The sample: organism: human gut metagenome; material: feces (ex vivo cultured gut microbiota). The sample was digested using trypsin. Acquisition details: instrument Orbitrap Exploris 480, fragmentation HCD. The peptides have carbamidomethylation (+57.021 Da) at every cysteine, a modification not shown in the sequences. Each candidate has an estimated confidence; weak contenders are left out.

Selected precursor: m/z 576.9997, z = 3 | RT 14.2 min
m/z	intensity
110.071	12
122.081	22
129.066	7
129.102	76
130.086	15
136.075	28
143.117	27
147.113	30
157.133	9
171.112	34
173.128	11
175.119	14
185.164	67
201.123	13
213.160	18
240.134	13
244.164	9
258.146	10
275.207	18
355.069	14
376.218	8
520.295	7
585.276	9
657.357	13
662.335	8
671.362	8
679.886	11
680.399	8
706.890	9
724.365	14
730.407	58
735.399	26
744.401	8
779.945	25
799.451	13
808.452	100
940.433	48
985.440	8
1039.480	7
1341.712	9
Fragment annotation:
ion	m/z
y1-H2O	129.10
y1-NH3	130.09
a2	143.12
y1	147.11
b2	171.11
VT-CO internal	173.13
VT internal	201.12
y4-H2O++	258.15
y2	275.21
y13+++	520.30
y5	662.34
y11++	679.89
y12++	730.41
y13++	779.95
y14-H2O++	799.45
y14++	808.45
Proposed peptide: LGVTTRPLTKEEEKK (99%)
Mods: none | Elemental formula: C75H133N21O25 | Calculated mass: 1727.9781 Da | Mass error: -0.5 ppm | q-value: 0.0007 | Residues the ladder does not order: T5-K10